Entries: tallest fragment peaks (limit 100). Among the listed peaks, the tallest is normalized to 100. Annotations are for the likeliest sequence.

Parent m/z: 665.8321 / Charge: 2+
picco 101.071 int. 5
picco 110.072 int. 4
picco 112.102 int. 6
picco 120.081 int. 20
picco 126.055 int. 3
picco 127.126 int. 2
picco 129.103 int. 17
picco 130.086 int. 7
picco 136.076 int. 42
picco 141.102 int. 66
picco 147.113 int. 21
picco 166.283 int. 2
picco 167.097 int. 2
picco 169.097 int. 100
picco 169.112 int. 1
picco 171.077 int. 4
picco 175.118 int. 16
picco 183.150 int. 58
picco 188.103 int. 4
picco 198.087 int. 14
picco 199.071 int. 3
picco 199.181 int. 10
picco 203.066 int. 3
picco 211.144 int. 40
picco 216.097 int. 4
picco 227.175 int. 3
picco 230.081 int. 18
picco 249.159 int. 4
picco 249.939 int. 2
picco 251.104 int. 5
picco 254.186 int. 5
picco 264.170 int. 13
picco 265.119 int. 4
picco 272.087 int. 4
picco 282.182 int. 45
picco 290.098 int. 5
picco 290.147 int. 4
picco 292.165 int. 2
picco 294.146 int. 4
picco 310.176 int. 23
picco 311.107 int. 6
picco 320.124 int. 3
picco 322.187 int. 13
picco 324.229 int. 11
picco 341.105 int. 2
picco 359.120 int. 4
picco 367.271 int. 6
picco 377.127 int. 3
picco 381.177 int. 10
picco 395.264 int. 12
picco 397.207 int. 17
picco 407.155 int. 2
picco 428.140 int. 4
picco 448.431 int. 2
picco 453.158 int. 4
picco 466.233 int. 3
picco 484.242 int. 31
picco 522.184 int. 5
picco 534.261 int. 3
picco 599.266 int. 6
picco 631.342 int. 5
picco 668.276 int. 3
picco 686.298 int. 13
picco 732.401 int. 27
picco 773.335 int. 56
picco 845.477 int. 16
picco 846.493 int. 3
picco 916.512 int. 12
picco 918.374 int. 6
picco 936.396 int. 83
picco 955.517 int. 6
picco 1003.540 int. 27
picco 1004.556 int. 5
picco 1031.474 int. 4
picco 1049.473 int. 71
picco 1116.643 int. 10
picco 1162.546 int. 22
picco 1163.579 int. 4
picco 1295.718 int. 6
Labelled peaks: y1 +K at 147.113; y2 +Y at 310.176; y3 +S at 397.207; y4 +S at 484.242; y5 +D at 599.266; y6 +S at 686.298; y7 +S at 773.335; y8 +Y at 936.396; y9 +L at 1049.473; y10 +I at 1162.546; b2 +AP at 169.097; b3 +I at 282.182; b4 +L at 395.264; b7 +YSS at 732.401; y1-H2O at 129.103; y1-NH3 at 130.086; y2-H2O at 292.165; y4-H2O at 466.233; y8-H2O at 918.374; y9-H2O at 1031.474; b3-H2O at 264.170; a2 at 141.102; a3 at 254.186; a4 at 367.271; int PI-CO at 183.150; int IL-CO at 199.181; int SD at 203.066; int PI at 211.144; int IL at 227.175; int YS at 251.104; int SSD-H2O at 272.087; int SSD at 290.098; int PIL at 324.229; int YSSD at 453.158; Y immonium at 136.076
Possible sequences:
#1 APILYSSDSSYK (confidence 99%)
Formula: C60H91N13O21
Monoisotopic mass: 1329.6452 Da
Explained intensity: 75%
Bond coverage: 10 of 11
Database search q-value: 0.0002
From protein: Methyl-accepting chemotaxis protein (TPE_1408, S5ZZV9)
Residues whose order the peaks leave open: A1-P2

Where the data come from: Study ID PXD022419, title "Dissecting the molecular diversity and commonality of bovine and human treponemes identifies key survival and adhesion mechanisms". Enzyme: trypsin. Measurements were performed with Q Exactive as the instrument.